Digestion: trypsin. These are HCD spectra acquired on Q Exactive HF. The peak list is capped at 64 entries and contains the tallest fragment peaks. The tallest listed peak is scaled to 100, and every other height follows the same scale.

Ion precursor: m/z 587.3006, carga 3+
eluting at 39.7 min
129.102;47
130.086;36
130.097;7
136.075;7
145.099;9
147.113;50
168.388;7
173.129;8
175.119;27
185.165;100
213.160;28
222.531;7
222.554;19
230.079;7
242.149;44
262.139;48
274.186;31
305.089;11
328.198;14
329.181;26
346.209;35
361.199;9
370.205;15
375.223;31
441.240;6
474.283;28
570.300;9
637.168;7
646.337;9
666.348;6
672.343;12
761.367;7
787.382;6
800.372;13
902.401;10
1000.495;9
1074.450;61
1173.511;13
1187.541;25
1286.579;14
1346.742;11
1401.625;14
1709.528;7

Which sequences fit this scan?
#1 VLFGRPVDDDGDVLDK [firm]

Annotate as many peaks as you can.
129.102 y(1)-H2O, 130.086 y(1)-NH3, 147.113 y(1), 185.165 a(2), 213.160 b(2), 262.139 y(2), 361.199 int(FGR), 375.223 y(3), 474.283 int(LFGR), 646.337 y(6), 761.367 y(7), 1187.541 y(11)

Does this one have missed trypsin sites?
None present.

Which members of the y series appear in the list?
y1, y2, y3, y6, y7 and y11.

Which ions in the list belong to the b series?
b2.

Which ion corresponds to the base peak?
Peak at m/z 185.165, assigned a(2): the first 2 residues (VL), charge 1+, minus CO.